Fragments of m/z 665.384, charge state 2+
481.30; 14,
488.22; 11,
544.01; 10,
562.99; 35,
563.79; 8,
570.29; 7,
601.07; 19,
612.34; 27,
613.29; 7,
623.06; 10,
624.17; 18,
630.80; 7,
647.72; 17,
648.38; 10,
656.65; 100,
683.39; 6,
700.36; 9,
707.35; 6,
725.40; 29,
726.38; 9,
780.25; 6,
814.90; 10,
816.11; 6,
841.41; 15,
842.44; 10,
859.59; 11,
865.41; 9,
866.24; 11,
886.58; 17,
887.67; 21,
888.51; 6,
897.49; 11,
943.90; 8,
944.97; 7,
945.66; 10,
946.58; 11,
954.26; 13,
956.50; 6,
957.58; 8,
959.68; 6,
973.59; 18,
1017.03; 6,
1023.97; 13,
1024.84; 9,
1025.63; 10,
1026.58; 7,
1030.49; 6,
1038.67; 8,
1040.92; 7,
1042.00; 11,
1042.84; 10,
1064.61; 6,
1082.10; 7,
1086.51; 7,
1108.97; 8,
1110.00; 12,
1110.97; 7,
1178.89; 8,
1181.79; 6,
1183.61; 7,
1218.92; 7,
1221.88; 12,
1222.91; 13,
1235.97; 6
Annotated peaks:
y4 481.30
y9(2+) 544.01
y10(2+) 601.07
y5 612.34
y5 M+1 613.29
precursor-18(2+) 656.65
b6-18 700.36
y6-18 707.35
y6 725.40
y6 M+1 726.38
y7 859.59
y8-17 956.50
y8 973.59
b9 1064.61
y10-17 1183.61
Best match: ENLNK[+6.0201]LMTNLK[+6.0201] (prob. 0.99)
Modified residues: a heavy SILAC label on K5 and a heavy SILAC label on K11; Elemental formula: C44[13C]12H100N16O18S; Matched intensity: 36%; Bonds covered: 8 of 10; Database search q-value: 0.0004

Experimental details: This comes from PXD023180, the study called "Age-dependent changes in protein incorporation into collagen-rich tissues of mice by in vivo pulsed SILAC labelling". The sample is from Mus musculus. Conditions of this sample: treatment: pulsed SILAC heavy lysine diet. Digestion: trypsin. Peptides were fragmented with CID. Fragments were measured at unit resolution, so match them within 0.5 m/z.